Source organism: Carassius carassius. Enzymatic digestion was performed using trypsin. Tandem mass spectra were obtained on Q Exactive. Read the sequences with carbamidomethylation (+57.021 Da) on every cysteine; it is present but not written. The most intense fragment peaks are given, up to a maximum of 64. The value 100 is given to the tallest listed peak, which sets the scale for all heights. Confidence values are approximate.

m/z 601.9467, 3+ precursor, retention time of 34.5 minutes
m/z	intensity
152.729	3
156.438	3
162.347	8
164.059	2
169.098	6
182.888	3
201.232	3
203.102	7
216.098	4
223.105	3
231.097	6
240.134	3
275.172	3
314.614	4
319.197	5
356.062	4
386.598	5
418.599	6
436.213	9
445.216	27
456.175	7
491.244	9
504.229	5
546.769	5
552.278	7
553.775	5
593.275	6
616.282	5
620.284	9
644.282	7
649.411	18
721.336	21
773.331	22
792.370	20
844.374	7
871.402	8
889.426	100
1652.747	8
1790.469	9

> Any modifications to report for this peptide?
Negative.

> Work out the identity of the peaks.
319.197 y3 +ATK | 491.244 y5 +GD | 620.284 y6 +E | 721.336 y7 +T | 792.370 y8 +A | 889.426 y9 +P | 445.216 y9²⁺ | 231.097 b2 +TE | 644.282 b7 | 773.331 b8 +E | 844.374 b9 +A | 871.402 y9-H2O | 436.213 y9-H2O²⁺ | 456.175 b5-H2O | 203.102 a2 | 169.098 int(AP) | 240.134 int(AAP)

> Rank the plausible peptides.
#1 TEAGDGIEAAPATEGDATK (prob. 0.99)

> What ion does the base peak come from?
The peak at m/z 889.426 is the ion y9, which here means the last 9 residues (PATEGDATK), charge 1+.

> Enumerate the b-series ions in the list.
b2, b7, b8 and b9.

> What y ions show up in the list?
y3, y5, y6, y7, y8 and y9.

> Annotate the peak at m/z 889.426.
That peak, m/z 889.426, is y9: the last 9 residues (PATEGDATK), charge 1+.